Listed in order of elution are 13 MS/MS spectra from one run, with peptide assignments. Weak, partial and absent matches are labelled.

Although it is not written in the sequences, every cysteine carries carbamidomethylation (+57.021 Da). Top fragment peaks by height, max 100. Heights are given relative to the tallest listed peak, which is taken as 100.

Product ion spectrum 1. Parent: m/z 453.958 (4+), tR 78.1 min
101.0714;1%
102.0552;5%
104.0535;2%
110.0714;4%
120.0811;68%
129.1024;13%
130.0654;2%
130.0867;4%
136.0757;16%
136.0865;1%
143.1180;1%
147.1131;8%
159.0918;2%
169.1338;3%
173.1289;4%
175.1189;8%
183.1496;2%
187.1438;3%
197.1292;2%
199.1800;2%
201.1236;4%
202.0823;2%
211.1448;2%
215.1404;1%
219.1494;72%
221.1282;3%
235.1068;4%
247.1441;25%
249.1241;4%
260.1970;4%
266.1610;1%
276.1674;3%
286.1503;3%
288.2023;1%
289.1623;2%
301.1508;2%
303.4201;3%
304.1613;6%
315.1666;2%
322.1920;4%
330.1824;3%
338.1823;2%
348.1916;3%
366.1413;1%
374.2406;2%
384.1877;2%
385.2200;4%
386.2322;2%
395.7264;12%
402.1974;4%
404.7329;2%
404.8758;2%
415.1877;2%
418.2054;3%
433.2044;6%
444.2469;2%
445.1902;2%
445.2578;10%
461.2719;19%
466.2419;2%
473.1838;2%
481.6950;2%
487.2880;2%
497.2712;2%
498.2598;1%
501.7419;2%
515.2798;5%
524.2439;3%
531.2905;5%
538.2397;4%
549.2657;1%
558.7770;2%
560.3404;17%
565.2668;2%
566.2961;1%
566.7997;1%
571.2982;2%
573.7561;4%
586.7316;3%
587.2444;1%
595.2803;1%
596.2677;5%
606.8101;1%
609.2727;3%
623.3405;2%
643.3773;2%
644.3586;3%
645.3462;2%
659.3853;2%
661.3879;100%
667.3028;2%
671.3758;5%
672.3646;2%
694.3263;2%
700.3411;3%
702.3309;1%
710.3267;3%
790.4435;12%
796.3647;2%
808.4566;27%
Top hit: KHEAIETDIAAYEER + a calcium ion in place of two protons (+37.947 Da) (site open)
Confidence: possible, 40%
Other candidates: another sequence or form, possible, 60%
Peak annotations: 102.0552 = E immonium | 110.0714 = H immonium | 136.0757 = Y immonium | 175.1189 = y1+ | 266.1610 = b2+ | 286.1503 = y2-H2O+ | 304.1613 = y2+ | 433.2044 = y3+ | 466.2419 = b4+ | 473.1838 = b8-NH3++ | 481.6950 = b8++ | 538.2397 = b9++ | 573.7561 = b10++ | 596.2677 = y4+ | 609.2727 = b11++ | 667.3028 = y5+

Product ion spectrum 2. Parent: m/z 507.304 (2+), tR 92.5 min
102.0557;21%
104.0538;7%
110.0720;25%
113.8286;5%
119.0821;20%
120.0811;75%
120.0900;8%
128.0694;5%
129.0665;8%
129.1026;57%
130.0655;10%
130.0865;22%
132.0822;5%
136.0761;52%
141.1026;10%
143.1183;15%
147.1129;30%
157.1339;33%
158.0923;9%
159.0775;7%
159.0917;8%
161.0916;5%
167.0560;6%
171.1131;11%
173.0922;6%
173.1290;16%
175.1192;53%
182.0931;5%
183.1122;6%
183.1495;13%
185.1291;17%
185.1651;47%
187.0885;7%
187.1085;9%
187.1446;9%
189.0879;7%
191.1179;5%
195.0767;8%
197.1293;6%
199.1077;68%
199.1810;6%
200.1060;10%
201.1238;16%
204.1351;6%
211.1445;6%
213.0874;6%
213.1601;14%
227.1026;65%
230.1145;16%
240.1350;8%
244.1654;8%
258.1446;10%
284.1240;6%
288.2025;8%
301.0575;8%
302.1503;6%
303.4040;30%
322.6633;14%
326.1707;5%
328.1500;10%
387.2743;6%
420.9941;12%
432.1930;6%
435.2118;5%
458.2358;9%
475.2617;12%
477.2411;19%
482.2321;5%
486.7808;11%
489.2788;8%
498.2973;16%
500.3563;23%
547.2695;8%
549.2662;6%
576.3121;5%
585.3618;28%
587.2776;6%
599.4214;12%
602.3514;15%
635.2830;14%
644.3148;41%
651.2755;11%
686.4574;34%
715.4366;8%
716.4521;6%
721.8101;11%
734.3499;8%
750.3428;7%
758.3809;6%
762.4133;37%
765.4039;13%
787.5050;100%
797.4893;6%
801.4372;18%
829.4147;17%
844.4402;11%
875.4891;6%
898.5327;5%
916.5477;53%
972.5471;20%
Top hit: PETSVLVLR
Confidence: confident, 99%
PTMs: none
Protein match: Neutral alpha-glucosidase AB (GANAB, Q14697)
Order taken from the database: none
Peak annotations: 102.0557 = E immonium | 158.0923 = y1-NH3+ | 175.1192 = y1+ | 199.1077 = a2+ | 227.1026 = b2+ | 288.2025 = y2+ | 328.1500 = b3+ | 387.2743 = y3+ | 498.2973 = p-H2O++ | 500.3563 = y4+ | 599.4214 = y5+ | 686.4574 = y6+ | 787.5050 = y7+ | 898.5327 = y8-H2O+ | 916.5477 = y8+

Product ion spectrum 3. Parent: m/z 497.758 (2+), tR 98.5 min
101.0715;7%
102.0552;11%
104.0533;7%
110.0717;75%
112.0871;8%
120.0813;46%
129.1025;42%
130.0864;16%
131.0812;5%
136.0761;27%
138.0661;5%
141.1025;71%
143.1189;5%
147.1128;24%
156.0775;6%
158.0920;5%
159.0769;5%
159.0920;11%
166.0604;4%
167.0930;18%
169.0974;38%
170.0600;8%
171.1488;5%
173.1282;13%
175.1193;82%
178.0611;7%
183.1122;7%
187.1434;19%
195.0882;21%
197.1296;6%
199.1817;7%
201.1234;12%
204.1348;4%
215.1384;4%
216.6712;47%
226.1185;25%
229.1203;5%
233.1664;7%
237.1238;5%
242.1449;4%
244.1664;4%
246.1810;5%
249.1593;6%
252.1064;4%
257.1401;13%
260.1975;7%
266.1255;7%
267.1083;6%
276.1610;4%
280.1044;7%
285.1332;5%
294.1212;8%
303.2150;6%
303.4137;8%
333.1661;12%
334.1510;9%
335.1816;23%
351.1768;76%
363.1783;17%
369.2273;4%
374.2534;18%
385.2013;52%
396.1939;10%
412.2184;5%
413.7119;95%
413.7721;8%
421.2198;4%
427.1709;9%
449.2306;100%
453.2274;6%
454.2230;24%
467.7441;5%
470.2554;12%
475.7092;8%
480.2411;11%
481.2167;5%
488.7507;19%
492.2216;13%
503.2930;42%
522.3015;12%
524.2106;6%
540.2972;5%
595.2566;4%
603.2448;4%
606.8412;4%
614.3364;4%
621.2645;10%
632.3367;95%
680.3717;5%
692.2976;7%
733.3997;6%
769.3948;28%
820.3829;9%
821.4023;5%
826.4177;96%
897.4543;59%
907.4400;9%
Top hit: PAGHEEAKR
Confidence: confident, 99%
PTMs: none
Order taken from the database: none
Peak annotations: 102.0552 = E immonium | 110.0717 = H immonium | 112.0871 = R-NH3 immonium | 141.1025 = a2+ | 158.0920 = y1-NH3+ | 167.0930 = GH-CO internal | 169.0974 = b2+ | 175.1193 = y1+ | 195.0882 = GH internal | 226.1185 = b3+ | 266.1255 = AGH internal | 267.1083 = HE internal | 303.2150 = y2+ | 335.1816 = a4+ | 363.1783 = b4+ | 374.2534 = y3+ | 385.2013 = y6++ | 413.7119 = y7++ | 449.2306 = y8++ | 488.7507 = p-H2O++ | 492.2216 = b5+ | 503.2930 = y4+ | 621.2645 = b6+ | 632.3367 = y5+ | 692.2976 = b7+ | 769.3948 = y6+ | 826.4177 = y7+ | 897.4543 = y8+

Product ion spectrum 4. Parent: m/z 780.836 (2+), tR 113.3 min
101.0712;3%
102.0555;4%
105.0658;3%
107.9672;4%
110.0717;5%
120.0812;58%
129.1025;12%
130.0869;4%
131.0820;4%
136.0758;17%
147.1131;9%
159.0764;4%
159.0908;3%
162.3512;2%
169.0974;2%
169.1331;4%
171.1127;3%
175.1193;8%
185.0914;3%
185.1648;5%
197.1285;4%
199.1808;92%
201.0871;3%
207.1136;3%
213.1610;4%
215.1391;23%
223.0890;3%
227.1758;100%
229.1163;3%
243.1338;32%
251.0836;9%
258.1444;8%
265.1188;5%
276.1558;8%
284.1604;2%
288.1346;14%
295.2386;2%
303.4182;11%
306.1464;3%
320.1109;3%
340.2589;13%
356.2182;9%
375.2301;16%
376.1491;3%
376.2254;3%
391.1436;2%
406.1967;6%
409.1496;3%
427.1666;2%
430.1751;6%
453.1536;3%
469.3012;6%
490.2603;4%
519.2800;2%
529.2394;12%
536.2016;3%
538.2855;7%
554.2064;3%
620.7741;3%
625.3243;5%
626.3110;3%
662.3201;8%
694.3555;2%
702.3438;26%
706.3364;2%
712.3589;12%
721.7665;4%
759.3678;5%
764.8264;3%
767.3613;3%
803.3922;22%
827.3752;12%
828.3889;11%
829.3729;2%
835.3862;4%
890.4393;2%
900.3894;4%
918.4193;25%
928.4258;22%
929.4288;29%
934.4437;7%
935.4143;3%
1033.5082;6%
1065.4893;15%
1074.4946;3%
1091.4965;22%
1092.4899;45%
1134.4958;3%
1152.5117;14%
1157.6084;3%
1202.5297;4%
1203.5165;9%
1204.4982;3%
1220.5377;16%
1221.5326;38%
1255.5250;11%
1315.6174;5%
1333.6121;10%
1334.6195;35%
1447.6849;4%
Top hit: TFCSFDTPDDSIR
Confidence: confident, 99%
PTMs: only the fixed ones
Protein match: 4-aminobutyrate aminotransferase, mitochondrial (ABAT, P80404)
Order taken from the database: T1-C3, P8-D9, S11-I12
Peak annotations: 120.0812 = F immonium | 175.1193 = y1+ | 375.2301 = y3+ | 391.1436 = b3-H2O+ | 409.1496 = b3+ | 490.2603 = y4+ | 702.3438 = y6+ | 803.3922 = y7+ | 918.4193 = y8+ | 1065.4893 = y9+ | 1134.4958 = y10-H2O+ | 1152.5117 = y10+

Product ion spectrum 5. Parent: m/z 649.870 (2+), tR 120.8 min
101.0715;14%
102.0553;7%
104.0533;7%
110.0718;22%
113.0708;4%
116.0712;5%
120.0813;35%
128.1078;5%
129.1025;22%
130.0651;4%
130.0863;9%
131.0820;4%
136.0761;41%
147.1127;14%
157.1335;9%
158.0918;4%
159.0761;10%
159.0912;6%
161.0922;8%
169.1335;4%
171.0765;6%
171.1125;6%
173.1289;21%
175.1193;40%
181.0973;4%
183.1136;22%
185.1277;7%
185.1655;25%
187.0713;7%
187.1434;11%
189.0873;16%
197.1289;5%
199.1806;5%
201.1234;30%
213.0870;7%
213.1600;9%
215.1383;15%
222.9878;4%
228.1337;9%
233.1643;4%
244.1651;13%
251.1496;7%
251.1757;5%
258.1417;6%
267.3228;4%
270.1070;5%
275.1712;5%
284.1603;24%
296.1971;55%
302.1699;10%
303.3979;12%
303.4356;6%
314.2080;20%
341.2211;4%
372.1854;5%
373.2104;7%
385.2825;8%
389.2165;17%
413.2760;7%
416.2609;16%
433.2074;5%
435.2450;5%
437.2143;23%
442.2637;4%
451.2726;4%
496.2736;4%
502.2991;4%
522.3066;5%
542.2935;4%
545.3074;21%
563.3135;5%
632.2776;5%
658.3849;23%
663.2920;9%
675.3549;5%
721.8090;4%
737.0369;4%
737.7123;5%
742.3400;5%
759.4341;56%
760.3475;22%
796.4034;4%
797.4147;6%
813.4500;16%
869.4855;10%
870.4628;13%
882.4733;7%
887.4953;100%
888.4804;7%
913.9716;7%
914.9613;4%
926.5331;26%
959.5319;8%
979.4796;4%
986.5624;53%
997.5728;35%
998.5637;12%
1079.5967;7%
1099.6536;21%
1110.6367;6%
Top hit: TSIAID[Dehydrated]TIINQK
Confidence: possible, 60%
Other candidates: TSIAIDT[Dehydrated]IINQK, unlikely, 25%
The site of the modification is ambiguous.
Protein match: ATP synthase F(1) complex subunit alpha, mitochondrial (ATP5F1A, P25705)
Peak annotations (top candidate): 101.0715 = Q immonium | 129.1025 = y1-H2O+ | 130.0863 = y1-NH3+ | 147.1127 = y1+ | 161.0922 = a2+ | 171.0765 = b2-H2O+ | 189.0873 = b2+ | 258.1417 = y2-NH3+ | 275.1712 = y2+ | 284.1603 = b3-H2O+ | 302.1699 = b3+ | 372.1854 = y3-NH3+ | 373.2104 = b4+ | 389.2165 = y3+ | 502.2991 = y4+ | 813.4500 = y7+ | 926.5331 = y8+ | 997.5728 = y9+ | 1110.6367 = y10+

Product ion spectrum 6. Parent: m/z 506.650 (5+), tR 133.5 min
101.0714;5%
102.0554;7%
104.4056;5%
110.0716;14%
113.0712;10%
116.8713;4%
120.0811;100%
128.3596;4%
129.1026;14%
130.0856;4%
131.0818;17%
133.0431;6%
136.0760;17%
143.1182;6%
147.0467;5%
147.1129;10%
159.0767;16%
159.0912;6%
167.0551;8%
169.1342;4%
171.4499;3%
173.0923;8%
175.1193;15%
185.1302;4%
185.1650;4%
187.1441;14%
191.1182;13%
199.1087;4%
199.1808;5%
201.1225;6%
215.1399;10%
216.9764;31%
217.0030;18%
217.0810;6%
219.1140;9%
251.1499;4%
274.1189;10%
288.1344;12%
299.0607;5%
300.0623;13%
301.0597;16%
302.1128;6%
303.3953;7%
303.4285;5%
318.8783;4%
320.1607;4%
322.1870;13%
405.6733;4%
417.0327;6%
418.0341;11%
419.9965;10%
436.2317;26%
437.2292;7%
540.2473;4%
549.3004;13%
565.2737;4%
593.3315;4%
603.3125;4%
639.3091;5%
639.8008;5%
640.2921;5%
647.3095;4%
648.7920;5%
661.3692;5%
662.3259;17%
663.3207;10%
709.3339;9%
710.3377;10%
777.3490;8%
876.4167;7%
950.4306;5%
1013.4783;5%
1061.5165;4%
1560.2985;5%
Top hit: TFATLSELHCDKLHVDPENFR
Confidence: probable, 90%
PTMs: only the fixed ones
Protein match: Hemoglobin subunit beta (HBB, P68871)
Order taken from the database: T1-A3, T4-L13
Peak annotations: 102.0554 = E immonium | 110.0716 = H immonium | 120.0811 = F immonium | 133.0431 = C(cam) immonium | 175.1193 = y1+ | 320.1607 = b3+ | 322.1870 = y2+ | 436.2317 = y3+ | 565.2737 = y4+ | 603.3125 = b6-H2O+ | 662.3259 = y5+ | 777.3490 = y6+ | 876.4167 = y7+ | 1013.4783 = y8+

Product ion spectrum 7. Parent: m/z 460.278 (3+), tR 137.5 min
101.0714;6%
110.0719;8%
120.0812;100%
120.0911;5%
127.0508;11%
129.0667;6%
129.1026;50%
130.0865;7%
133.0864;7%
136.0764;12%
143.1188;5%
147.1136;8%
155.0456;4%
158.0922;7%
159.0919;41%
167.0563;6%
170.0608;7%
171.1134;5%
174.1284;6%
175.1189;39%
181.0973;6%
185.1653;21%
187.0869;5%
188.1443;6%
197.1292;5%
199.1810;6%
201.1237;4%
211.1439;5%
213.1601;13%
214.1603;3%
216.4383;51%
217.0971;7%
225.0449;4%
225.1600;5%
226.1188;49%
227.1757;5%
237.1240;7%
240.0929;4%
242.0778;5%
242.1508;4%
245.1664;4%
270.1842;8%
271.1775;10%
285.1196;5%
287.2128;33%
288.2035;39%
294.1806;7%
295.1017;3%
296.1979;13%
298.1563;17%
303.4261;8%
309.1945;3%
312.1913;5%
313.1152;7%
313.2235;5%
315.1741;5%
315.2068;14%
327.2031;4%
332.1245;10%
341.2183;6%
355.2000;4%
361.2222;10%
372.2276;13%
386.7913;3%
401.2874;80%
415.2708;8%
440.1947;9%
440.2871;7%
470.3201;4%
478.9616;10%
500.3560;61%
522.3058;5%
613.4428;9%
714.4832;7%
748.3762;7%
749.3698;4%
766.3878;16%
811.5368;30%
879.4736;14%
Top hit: D[Dehydrated]GVWKPTLVILR
Confidence: probable, 85%
Other candidates: another sequence or form, unlikely, 15%
PTMs: dehydration on D1
Protein match: Actin-related protein 2/3 complex subunit 1A (ARPC1A, Q92747)
Order taken from the database: D1-G2, V3-W4
Peak annotations: 127.0508 = a2+ | 155.0456 = b2+ | 158.0922 = y1-NH3+ | 159.0919 = W immonium | 175.1189 = y1+ | 185.1653 = LV-CO internal | 199.1810 = IL-CO internal | 213.1601 = LV internal | 226.1188 = a3+ | 227.1757 = IL internal | 271.1775 = y2-NH3+ | 288.2035 = y2+ | 294.1806 = PTL-H2O internal | 309.1945 = KPT-H2O internal | 312.1913 = PTL internal | 327.2031 = KPT internal | 401.2874 = y3+ | 440.1947 = b4+ | 440.2871 = KPTL internal | 470.3201 = y8++ | 500.3560 = y4+ | 613.4428 = y5+ | 714.4832 = y6+ | 748.3762 = b7-H2O+ | 749.3698 = b7-NH3+ | 766.3878 = b7+ | 811.5368 = y7+ | 879.4736 = b8+

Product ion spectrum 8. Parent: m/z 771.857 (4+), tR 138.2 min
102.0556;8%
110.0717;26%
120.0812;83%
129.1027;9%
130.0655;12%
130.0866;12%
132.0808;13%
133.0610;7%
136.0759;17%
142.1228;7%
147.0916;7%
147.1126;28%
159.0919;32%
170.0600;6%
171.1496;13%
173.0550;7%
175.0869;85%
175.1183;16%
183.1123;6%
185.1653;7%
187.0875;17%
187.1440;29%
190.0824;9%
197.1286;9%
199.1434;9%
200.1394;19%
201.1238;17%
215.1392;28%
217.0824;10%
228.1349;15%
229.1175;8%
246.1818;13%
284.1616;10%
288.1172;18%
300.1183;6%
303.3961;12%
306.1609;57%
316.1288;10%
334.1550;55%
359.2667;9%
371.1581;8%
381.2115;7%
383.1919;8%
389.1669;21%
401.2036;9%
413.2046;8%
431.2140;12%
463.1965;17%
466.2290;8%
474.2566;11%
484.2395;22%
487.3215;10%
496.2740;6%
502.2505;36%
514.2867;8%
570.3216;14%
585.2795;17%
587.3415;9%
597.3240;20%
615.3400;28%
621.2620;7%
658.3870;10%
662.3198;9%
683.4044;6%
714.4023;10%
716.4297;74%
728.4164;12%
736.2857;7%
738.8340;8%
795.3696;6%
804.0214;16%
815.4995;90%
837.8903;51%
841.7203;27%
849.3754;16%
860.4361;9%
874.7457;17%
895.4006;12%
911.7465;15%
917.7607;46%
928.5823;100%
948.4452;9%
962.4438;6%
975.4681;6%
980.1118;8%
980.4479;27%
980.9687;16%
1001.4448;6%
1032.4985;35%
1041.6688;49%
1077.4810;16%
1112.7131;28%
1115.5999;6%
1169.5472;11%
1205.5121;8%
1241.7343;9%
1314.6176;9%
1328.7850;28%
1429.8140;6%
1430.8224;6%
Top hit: FWEVISD[Dehydrated]EHGIDPTGSYHGDSDLQLER
Confidence: possible, 55%
Other candidates: FWEVISDE[Dehydrated]HGIDPTGSYHGDSDLQLER, unlikely, 15%; FWEVIS[Dehydrated]DEHGIDPTGSYHGDSDLQLER, unlikely, 15%
The site of the modification is ambiguous.
Peak annotations (top candidate): 102.0556 = E immonium | 110.0717 = H immonium | 120.0812 = F immonium | 136.0759 = Y immonium | 159.0919 = W immonium | 175.1183 = y1+ | 306.1609 = a2+ | 334.1550 = b2+ | 371.1581 = DPTG internal | 383.1919 = GIDP internal | 463.1965 = b3+ | 585.2795 = y10++ | 658.3870 = y5+ | 738.8340 = y13++ | 804.0214 = y22+++ | 837.8903 = y15++ | 841.7203 = y23+++ | 860.4361 = y7+ | 874.7457 = y24+++ | 895.4006 = y16++ | 917.7607 = y25+++ | 975.4681 = y8+ | 980.4479 = y18++ | 1032.4985 = y9+ | 1169.5472 = y10+ | 1205.5121 = y22++ | 1314.6176 = y11-H2O+

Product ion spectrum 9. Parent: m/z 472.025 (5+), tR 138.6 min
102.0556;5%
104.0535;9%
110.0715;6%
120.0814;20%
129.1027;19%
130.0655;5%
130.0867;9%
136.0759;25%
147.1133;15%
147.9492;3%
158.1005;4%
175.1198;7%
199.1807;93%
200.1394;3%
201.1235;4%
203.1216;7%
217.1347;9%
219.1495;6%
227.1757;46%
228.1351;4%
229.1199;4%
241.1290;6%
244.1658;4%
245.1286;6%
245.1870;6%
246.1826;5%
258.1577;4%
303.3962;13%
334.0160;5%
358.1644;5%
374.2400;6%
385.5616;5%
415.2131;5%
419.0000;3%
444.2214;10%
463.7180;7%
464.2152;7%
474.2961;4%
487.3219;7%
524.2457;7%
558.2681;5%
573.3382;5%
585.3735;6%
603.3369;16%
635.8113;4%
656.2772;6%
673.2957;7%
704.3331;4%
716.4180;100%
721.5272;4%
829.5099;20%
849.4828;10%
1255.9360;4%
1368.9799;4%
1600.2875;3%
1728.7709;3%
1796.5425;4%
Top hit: TREGNDLYHEMIESGVINLK with a calcium ion in place of two protons (+37.947 Da) (unlocalised)
Confidence: probable, 90%
Protein match: ATP synthase F(1) complex subunit beta, mitochondrial (ATP5F1B, P06576)
Peak annotations: 102.0556 = E immonium | 104.0535 = M immonium | 110.0715 = H immonium | 129.1027 = y1-H2O+ | 130.0867 = y1-NH3+ | 136.0759 = Y immonium | 147.1133 = y1+ | 241.1290 = b2-NH3+ | 244.1658 = y4++ | 258.1577 = b2+ | 374.2400 = y3+ | 444.2214 = b4+ | 487.3219 = y4+ | 524.2457 = y13+++ | 558.2681 = b5+ | 635.8113 = y11++ | 673.2957 = b6+ | 704.3331 = y12++

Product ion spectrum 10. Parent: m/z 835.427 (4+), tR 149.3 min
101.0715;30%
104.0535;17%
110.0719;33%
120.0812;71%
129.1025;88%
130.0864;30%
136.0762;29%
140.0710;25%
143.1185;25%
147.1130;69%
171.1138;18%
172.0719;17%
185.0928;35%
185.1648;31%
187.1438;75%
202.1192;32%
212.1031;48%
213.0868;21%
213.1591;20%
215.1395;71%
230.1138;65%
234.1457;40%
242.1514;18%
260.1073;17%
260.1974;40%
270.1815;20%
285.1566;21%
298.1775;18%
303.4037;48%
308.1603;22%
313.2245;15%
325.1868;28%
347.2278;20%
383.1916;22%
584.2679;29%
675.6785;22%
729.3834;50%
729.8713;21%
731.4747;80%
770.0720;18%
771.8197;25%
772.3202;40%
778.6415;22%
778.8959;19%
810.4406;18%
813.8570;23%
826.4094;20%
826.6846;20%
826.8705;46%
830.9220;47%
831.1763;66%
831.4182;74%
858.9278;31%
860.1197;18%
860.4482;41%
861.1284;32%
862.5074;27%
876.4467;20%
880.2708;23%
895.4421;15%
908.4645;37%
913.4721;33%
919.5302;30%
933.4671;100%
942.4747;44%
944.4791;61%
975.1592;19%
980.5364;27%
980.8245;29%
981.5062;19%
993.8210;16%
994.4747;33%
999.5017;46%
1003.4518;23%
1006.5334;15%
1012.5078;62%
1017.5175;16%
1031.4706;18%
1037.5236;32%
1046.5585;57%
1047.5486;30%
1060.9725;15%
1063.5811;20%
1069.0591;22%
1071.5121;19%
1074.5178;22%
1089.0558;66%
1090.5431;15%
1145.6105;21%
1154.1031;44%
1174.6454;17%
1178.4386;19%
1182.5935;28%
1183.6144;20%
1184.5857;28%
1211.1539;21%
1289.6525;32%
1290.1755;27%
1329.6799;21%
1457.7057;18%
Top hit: QTIGNSCGTIGLIHAVANNQDKLGFED[Dehydrated]GSVLK
Confidence: possible, 55%
Other candidates: QTIGNSCGTIGLIHAVANNQDKLGFE[Dehydrated]DGSVLK, unlikely, 15%; QTIGNSCGTIGLIHAVANNQDKLGFEDGS[Dehydrated]VLK, unlikely, 15%
The site of the modification is ambiguous.
Protein match: Ubiquitin carboxyl-terminal hydrolase isozyme L1 (UCHL1, P09936)
Peak annotations (top candidate): 101.0715 = a1+ | 110.0719 = H immonium | 120.0812 = F immonium | 129.1025 = y1-H2O+ | 130.0864 = y1-NH3+ | 143.1185 = IG-CO internal | 147.1130 = y1+ | 171.1138 = IG internal | 172.0719 = GN internal | 185.1648 = VL-CO internal | 202.1192 = a2+ | 212.1031 = b2-H2O+ | 213.0868 = b2-NH3+ | 213.1591 = VL internal | 215.1395 = y4-NH3++ | 230.1138 = b2+ | 242.1514 = AVA internal | 260.1974 = y2+ | 285.1566 = IGN internal | 325.1868 = b3-H2O+ | 383.1916 = b4-NH3+ | 584.2679 = b6-NH3+ | 729.3834 = y7+ | 830.9220 = p-H2O++++ | 831.1763 = p-NH3++++ | 858.9278 = y16++ | 860.1197 = y25+++ | 860.4482 = y25+++ M+1 | 876.4467 = y8+ | 895.4421 = b18-H2O++ | 908.4645 = y17++ | 913.4721 = y26+++ | 933.4671 = y9+ | 942.4747 = y27+++ | 999.5017 = y29+++ | 1012.5078 = y19++ | 1046.5585 = y10+ | 1069.0591 = y20++ | 1074.5178 = b21-NH3++ | 1145.6105 = y22-NH3++ | 1154.1031 = y22++ | 1174.6454 = y11+ | 1184.5857 = b12-H2O+ | 1289.6525 = y12+

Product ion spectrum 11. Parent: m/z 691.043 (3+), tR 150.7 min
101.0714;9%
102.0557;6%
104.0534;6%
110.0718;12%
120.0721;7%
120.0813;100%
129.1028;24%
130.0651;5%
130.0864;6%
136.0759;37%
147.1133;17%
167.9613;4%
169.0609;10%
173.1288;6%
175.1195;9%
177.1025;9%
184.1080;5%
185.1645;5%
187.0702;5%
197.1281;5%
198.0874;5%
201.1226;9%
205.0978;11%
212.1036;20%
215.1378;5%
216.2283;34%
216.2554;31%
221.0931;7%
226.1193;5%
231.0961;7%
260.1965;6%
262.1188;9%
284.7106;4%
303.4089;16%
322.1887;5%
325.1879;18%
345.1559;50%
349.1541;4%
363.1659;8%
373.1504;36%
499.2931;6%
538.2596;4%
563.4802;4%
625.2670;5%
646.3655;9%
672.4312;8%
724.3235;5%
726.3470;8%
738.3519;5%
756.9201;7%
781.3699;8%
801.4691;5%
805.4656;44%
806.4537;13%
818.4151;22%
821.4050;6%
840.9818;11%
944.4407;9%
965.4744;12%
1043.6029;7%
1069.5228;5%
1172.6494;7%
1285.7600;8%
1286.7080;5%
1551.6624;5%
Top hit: EGGFAPNILENKEGLELLK
Confidence: confident, 99%
PTMs: none
Protein match: Alpha-enolase (ENO1, P06733)
Order taken from the database: E1-G2, G3-F4, N7-I8, N11-K12, G14-L17
Peak annotations: 102.0557 = a1+ | 120.0813 = F immonium | 129.1028 = y1-H2O+ | 130.0864 = y1-NH3+ | 147.1133 = y1+ | 169.0609 = b2-H2O+ | 187.0702 = b2+ | 260.1965 = y2+ | 262.1188 = GGF internal | 325.1879 = PNI internal | 373.1504 = b4-H2O+ | 672.4312 = y6+ | 756.9201 = y13++ | 801.4691 = y7+ | 805.4656 = y14++ | 840.9818 = y15++ | 1043.6029 = y9+ | 1172.6494 = y10+ | 1285.7600 = y11+

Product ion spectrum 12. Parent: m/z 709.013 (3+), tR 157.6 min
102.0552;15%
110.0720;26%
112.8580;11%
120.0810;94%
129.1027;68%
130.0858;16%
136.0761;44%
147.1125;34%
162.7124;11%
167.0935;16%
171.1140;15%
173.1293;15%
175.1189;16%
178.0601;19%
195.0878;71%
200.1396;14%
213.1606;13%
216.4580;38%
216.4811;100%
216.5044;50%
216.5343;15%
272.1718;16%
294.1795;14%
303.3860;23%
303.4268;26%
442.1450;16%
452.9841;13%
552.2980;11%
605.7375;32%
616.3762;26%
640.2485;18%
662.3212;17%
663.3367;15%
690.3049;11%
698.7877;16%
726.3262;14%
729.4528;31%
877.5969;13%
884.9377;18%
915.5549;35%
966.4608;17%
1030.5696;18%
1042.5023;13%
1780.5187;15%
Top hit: GHYTEGAELVDSVLDVVRK, carrying a calcium ion in place of two protons (+37.947 Da) at an undetermined site
Confidence: possible, 40%
Other candidates: another sequence or form, possible, 60%
Peak annotations: 102.0552 = E immonium | 110.0720 = H immonium | 129.1027 = y1-H2O+ | 130.0858 = y1-NH3+ | 136.0761 = Y immonium | 147.1125 = y1+ | 167.0935 = a2+ | 195.0878 = b2+ | 442.1450 = b8++ | 605.7375 = b11++ | 616.3762 = y5+ | 640.2485 = b12-H2O++ | 698.7877 = b13++ | 729.4528 = y6+ | 915.5549 = y8+ | 1030.5696 = y9+

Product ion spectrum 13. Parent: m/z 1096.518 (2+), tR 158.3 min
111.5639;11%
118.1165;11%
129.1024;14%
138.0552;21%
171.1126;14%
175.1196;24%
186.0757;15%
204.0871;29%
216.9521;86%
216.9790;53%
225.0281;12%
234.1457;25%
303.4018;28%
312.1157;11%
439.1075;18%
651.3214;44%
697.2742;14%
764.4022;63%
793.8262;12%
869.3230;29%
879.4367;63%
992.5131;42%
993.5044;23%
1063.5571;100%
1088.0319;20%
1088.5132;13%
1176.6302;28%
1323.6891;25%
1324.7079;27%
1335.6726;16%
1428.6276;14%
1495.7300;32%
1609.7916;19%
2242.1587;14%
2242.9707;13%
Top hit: TPD[Dehydrated]GTENGDFLALDLGGTNFR
Confidence: possible, 40%
Other candidates: T[Dehydrated]PDGTENGDFLALDLGGTNFR, unlikely, 20%; TPDGT[Dehydrated]ENGDFLALDLGGTNFR, unlikely, 20%; TPDGTE[Dehydrated]NGDFLALDLGGTNFR, unlikely, 10%
The site of the modification is ambiguous.
Protein match: Hexokinase-1 (HK1, P19367)
Peak annotations (top candidate): 171.1126 = a2+ | 175.1196 = y1+ | 651.3214 = y6+ | 697.2742 = b7+ | 764.4022 = y7+ | 869.3230 = b9+ | 879.4367 = y8+ | 992.5131 = y9+ | 1063.5571 = y10+ | 1176.6302 = y11+ | 1323.6891 = y12+ | 1428.6276 = b14+ | 1495.7300 = y14+ | 1609.7916 = y15+

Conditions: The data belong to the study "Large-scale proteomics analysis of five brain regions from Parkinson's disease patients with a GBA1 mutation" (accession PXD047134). Derived from Homo sapiens. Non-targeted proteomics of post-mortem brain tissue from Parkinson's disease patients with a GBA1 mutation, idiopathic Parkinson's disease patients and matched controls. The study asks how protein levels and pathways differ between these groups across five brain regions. Experimental condition: material: brain tissue; clinical group: idiopathic Parkinson's disease. Protease used: trypsin. Recorded with HCD fragmentation (instrument: Q Exactive HF).